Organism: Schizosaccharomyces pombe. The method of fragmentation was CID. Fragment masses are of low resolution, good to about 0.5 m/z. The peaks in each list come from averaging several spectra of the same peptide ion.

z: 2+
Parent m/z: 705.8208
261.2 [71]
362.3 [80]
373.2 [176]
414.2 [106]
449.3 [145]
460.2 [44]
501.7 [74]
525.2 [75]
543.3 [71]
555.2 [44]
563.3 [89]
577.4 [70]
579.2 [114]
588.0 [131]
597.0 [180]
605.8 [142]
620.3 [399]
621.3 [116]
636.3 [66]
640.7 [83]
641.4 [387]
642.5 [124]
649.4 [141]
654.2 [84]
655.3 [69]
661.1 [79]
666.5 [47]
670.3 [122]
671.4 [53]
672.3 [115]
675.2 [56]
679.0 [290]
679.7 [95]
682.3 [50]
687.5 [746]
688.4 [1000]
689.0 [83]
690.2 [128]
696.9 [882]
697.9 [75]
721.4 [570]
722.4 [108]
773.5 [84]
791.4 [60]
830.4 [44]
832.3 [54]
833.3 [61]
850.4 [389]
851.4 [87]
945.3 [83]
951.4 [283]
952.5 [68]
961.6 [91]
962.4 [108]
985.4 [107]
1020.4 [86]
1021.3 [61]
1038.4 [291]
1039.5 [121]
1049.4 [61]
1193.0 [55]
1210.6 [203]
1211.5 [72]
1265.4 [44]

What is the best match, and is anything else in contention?
LSGDSTETGNSTNK (99%)

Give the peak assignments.
  261.2 y2
  362.3 y3
  449.3 y4
  563.3 y5
  620.3 y6
  721.4 y7
  850.4 y8
  951.4 y9
  1038.4 y10
  577.4 y11 2+
  1210.6 y12
  605.8 y12 2+
  649.4 y13 2+
  373.2 b4
  460.2 b5
  690.2 b7
  791.4 b8
  962.4 b10
  1049.4 b11
  832.3 y8-H2O
  833.3 y8-NH3
  1020.4 y10-H2O
  543.3 b6-H2O
  672.3 b7-H2O
  830.4 b9-H2O
  945.3 b10-NH3
  696.9 parent-H2O 2+
  621.3 y6 isotope
  722.4 y7 isotope
  851.4 y8 isotope
  952.5 y9 isotope
  1021.3 y10-H2O isotope
  1039.5 y10 isotope
  1211.5 y12 isotope